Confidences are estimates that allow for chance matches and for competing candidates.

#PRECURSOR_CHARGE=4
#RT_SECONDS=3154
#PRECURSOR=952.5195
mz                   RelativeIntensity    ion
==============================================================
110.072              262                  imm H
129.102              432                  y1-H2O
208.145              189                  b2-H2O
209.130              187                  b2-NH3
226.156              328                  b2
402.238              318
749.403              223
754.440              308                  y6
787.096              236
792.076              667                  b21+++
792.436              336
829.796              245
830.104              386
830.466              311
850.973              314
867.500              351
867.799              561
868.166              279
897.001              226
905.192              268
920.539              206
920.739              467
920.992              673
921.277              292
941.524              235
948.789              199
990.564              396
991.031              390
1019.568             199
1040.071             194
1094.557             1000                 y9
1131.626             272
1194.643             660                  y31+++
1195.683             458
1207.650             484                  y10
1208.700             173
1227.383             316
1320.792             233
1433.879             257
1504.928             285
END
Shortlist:
1) KPPPYLRNLSSDDANVLVWHALLLPDQPPYHLK: 60%
Precursor neutral mass: 3806.049 Da

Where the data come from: Taxonomy: Homo sapiens. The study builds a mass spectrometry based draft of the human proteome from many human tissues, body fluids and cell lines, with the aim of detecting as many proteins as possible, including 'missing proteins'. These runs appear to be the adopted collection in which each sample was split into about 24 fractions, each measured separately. Protein digestion was performed with trypsin. Fragmented by HCD.